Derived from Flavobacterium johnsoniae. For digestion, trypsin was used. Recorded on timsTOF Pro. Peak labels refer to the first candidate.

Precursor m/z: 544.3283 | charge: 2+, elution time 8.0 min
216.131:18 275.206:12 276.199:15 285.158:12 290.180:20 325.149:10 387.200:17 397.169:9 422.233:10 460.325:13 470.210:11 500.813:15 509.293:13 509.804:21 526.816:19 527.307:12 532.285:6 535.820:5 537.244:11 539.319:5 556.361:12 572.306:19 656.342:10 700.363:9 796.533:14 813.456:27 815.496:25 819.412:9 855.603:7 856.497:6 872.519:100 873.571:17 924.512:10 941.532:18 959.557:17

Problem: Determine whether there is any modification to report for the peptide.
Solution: No reportable modification.

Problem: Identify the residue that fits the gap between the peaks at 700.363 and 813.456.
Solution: The distance between the peaks is 113.093, which fits the residue mass of leucine or isoleucine (L/I), 113.084.

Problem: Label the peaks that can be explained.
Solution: 216.131 b2, 275.206 y2, 285.158 int(GNI), 387.200 b4, 500.813 y9++, 535.820 prec-NH3++, 700.363 b7, 813.456 b8, 815.496 y7, 872.519 y8, 924.512 b9-NH3, 941.532 b9

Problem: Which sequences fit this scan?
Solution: SKGNIEALKK
How sure: 99%

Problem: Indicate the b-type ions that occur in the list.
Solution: b2, b4, b7, b8 and b9.

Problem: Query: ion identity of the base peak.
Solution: The peak at m/z 872.519 is y8: the last 8 residues (GNIEALKK), charge 1+.

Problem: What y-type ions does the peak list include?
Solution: y2, y7, y8 and y9.

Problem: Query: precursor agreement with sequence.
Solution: m/z (calc) = 544.3271; error = +2.1 ppm.